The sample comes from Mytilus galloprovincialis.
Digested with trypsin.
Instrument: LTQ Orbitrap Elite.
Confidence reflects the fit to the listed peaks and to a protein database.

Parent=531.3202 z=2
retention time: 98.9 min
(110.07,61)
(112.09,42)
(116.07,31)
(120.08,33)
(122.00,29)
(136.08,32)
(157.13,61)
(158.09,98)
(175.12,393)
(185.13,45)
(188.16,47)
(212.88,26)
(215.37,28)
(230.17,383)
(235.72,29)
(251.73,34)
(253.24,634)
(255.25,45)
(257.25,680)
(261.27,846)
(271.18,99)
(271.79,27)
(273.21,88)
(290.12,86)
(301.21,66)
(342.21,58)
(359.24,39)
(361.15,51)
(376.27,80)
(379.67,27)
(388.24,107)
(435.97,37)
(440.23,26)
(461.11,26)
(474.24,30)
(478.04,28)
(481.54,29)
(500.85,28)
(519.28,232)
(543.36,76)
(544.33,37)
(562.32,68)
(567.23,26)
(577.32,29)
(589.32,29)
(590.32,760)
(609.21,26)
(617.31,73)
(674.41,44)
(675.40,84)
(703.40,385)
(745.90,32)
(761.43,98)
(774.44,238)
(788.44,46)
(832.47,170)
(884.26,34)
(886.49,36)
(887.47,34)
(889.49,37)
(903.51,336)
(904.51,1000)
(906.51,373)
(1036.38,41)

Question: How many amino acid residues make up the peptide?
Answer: It contains 8 residues.

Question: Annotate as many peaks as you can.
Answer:
175.12: y1
359.24: y3
543.36: y5
674.41: y6
761.43: y7
301.21: b1
388.24: b2
519.28: b3
590.32: b4
703.40: b5
774.44: b6
158.09: y1-17
271.18: y2-17
342.21: y3-17
273.21: a1
562.32: a4
675.40: a5
290.12: int. SMA
112.09: immonium R-17
230.17: tag ion

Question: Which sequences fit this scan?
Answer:
* [TMT6plex]-ASMAIALR (almost certain, 99%)

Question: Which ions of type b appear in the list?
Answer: b1, b2, b3, b4, b5 and b6.